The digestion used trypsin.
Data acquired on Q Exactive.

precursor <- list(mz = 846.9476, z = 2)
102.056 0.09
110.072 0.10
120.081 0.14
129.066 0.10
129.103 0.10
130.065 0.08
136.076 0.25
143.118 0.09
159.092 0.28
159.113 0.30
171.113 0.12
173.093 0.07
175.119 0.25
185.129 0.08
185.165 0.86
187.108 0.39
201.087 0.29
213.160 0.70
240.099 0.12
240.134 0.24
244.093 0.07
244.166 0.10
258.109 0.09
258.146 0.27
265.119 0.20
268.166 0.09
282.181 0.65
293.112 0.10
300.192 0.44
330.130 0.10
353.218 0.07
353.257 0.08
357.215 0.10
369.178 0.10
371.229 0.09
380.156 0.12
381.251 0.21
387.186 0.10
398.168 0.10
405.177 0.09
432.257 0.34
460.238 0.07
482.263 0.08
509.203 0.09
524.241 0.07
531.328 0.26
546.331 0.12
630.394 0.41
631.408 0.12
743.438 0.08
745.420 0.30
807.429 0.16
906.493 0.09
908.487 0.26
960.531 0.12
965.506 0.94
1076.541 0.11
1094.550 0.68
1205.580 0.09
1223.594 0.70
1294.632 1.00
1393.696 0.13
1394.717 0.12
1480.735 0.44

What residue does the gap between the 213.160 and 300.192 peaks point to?
Spacing 87.032 -> serine (S), residue mass 87.032.

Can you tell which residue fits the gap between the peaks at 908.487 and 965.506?
Between the peaks lies a gap of 57.019, matching glycine (G), for which the residue mass is 57.021.

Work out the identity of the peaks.
imm(E) at 102.056 | imm(Y) at 136.076 | internal VA-CO at 143.118 | internal VS-CO at 159.113 | internal VA at 171.113 | internal AE-CO at 173.093 | y1 at 175.119 | a2 at 185.165 | internal VS at 187.108 | internal AE at 201.087 | b2 at 213.160 | internal SVA-H2O at 240.134 | internal SVA at 258.146 | b3-H2O at 282.181 | b3 at 300.192 | internal AEE at 330.130 | internal VSVA at 357.215 | b4-H2O at 381.251 | internal SVAE at 387.186 | y4 at 432.257 | y5 at 531.328 | y6 at 630.394 | y7 at 745.420 | y8 at 908.487 | y9 at 965.506 | y10-H2O at 1076.541 | y10 at 1094.550 | y11-H2O at 1205.580 | y11 at 1223.594 | y12 at 1294.632 | y13 at 1393.696 | y14 at 1480.735

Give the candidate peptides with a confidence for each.
LVSVAEEGYDVVGTVR
Confidence: 99%
Lower-ranked matches: none close

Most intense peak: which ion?
The annotation at m/z 1294.632 is y12, which stands for the last 12 residues (AEEGYDVVGTVR), charge 1+.